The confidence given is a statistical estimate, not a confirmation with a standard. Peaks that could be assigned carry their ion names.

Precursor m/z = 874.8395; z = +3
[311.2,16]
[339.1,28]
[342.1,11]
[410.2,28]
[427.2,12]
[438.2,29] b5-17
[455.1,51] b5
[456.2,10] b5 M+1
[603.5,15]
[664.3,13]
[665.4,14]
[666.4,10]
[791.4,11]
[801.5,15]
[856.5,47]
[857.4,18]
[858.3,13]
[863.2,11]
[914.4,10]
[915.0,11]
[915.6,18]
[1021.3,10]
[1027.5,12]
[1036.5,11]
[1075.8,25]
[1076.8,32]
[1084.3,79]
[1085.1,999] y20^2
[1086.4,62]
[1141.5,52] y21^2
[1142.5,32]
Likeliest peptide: VGNALPLENIPVGTLVHNIELKPGK
Certainty: 90%
Formula: C119H200N32O34 | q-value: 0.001 | Protein's organism: Thermaerobacillus caldiproteolyticus | Residues the ladder does not order: V1-A4, P6-K25

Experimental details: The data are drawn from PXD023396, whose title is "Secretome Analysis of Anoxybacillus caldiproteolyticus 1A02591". The sample derives from Thermaerobacillus caldiproteolyticus. Experimental condition: strain: 1A02591; material: culture supernatant (secretome); medium: casein medium (0.3% casein, 0.2% yeast extract, artificial seawater, pH 7.5); time: 12 h growth at 55°C; extract: TCA/acetone precipitated proteins, trypsin digest; genome: JAEILW000000000. Digest: trypsin. The spectra come from LTQ Orbitrap Elite, and fragmentation was by CID. The fragment scans are low resolution (about ±0.5 m/z).